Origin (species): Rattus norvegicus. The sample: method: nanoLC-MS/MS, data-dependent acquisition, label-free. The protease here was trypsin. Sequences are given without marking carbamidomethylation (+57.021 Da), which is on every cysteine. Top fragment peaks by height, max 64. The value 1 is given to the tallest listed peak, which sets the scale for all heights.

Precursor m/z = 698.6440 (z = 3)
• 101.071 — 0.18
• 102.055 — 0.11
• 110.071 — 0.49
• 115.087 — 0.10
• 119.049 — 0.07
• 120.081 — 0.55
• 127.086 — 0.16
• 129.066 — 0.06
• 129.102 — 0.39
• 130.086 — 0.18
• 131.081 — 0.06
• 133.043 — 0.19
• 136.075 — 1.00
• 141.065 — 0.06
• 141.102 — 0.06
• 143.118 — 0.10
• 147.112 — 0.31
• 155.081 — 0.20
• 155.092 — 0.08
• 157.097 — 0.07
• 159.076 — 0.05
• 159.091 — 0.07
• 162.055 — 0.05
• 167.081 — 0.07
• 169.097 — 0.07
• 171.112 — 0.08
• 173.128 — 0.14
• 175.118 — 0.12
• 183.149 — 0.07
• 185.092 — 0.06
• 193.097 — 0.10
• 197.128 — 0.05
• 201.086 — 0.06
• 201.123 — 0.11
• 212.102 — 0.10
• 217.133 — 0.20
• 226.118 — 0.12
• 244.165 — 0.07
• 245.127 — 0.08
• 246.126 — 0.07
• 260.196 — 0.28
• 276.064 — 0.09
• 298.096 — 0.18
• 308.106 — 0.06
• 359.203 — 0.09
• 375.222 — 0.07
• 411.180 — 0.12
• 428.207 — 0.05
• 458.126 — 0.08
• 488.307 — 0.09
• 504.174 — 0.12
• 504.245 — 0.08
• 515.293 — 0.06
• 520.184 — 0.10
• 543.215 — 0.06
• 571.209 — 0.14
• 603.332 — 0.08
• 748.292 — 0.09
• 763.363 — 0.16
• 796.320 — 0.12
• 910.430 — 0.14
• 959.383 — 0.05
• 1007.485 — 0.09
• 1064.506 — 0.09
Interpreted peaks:
147.11	y1
260.20	y2
375.22	y3
488.31	y4
603.33	y5
763.36	y6
910.43	y7
1007.49	y8
504.25	y8(2+)
1064.51	y9
411.18	b3
571.21	b4
796.32	b7
959.38	b8
129.10	y1-H2O
130.09	y1-NH3
246.13	a2
543.22	a4
101.07	int. AG-CO
127.09	int. GP-CO
129.07	int. AG
141.10	int. PA-CO
155.08	int. GP
169.10	int. PA
217.13	int. PF-CO
226.12	int. PAG
245.13	int. PF
276.06	int. CD
298.10	int. CH
308.11	int. FC
458.13	int. CHC
504.17	int. CDLD
520.18	int. PFCD
748.29	int. PFCDLD
110.07	immonium H
120.08	immonium F
133.04	immonium C(cam)
136.08	immonium Y
Sequence: LCHCPAGYAGPFCDLDLK
Confidence: 99%
Runners-up: -
Matched intensity: 76%; Taxon: Rattus norvegicus